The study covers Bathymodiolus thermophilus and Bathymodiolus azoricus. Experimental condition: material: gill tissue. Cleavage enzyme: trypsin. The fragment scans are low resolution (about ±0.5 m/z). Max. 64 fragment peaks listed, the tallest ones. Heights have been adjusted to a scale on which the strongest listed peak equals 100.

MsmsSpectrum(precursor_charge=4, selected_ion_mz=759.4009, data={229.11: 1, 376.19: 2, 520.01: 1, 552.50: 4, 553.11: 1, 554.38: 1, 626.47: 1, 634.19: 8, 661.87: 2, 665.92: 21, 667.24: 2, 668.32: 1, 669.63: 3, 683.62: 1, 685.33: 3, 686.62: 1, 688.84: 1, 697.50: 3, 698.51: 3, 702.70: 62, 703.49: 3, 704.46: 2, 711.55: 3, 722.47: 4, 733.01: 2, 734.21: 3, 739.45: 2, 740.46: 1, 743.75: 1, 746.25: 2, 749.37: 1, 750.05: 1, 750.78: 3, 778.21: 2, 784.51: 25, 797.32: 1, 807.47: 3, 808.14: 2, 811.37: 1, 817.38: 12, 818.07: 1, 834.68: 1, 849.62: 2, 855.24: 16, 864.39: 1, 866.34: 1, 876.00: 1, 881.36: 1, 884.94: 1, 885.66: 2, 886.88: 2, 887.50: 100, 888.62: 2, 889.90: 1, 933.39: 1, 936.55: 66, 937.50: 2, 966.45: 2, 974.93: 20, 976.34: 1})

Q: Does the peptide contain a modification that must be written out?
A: Yes, it bears oxidation on M14.

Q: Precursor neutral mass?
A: 3033.574 Da, where the mass equals 4 times (m/z − 1.00728).

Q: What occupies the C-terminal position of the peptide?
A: Arginine, symbol R.

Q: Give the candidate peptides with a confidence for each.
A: IDFPLVADVNHSIM(+15.99)EAYGIVHPAGIALR (prob. 0.99)

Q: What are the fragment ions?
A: y7 = 697.50 | y11^2 = 552.50 | y12^2 = 634.19 | y13^2 = 669.63 | y14^2 = 734.21 | y15^2 = 807.47 | y25^3 = 887.50 | y26^3 = 936.55 | y27^3 = 974.93 | b3 = 376.19 | b6 = 685.33 | b13^2 = 711.55 | y22^3 or b14^2 = 784.51 | y23^3 or y8-NH3 = 817.38

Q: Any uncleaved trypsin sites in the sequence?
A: No missed cleavages.

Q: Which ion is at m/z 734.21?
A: m/z: 734.21 | Ion: y14^2 | Description: the last 14 residues (EAYGIVHPAGIALR), charge 2+

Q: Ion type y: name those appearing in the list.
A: y7, y11, y12, y13, y14, y15, y25, y26 and y27.

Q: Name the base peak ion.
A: Identity of m/z 887.50: y25^3 - the last 25 residues (PLVADVNHSIMEAYGIVHPAGIALR), charge 3+.